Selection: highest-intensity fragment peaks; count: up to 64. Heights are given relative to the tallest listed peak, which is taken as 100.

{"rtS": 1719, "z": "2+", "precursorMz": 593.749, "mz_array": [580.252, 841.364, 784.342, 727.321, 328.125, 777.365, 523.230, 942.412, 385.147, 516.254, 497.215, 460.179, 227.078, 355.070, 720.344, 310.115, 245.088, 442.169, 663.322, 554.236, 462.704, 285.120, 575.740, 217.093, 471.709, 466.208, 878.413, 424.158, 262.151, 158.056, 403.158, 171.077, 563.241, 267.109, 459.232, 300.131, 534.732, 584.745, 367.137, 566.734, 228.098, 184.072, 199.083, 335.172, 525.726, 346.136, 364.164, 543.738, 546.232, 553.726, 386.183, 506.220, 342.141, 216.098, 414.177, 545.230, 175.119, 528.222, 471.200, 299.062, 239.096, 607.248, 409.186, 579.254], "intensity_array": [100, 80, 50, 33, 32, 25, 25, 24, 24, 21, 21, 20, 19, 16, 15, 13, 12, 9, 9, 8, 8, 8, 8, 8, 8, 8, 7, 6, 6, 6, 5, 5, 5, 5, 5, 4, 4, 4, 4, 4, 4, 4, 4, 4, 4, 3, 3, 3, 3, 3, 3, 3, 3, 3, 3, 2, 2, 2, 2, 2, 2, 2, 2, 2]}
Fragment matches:
b2: 158.056
y1: 175.119
int. TGG: 216.098
a3: 217.093
b3-18: 227.078
b3: 245.088
y2: 262.151
b4-18: 328.125
b4: 346.136
y7^2: 364.164
b5-18: 385.147
b5: 403.158
y3: 409.186
b6-18: 442.169
y5-64: 459.232
b6: 460.179
y10-18^2: 462.704
y4: 466.208
y10^2: 471.709
y11-18^2: 506.220
y6-64: 516.254
y5: 523.230
y12-18^2: 534.732
y12^2: 543.738
a7: 579.254
y6: 580.252
precursor-18^2: 584.745
b7: 607.248
y7-64: 663.322
y8-64: 720.344
y7: 727.321
y9-64: 777.365
y8: 784.342
y9: 841.364
y10-64: 878.413
y10: 942.412
Rank 1: [Carbamyl]-GGSTGGFGGGM[Oxidation]SR
Estimated probability: 90%
Could also be: n/a
Molecular formula: C45H71N17O19S; Theoretical neutral mass: 1185.4833 Da; Residues the ladder does not order: none

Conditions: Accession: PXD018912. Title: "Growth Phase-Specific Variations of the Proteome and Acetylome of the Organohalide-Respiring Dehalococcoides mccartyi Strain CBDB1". The material is from Dehalococcoides mccartyi CBDB1. Recorded for this sample: strain: CBDB1; material: cells; medium: carbonate-buffered synthetic medium with acetate, hydrogen and 1,2,3-trichlorobenzene. Enzyme used for proteolysis: trypsin.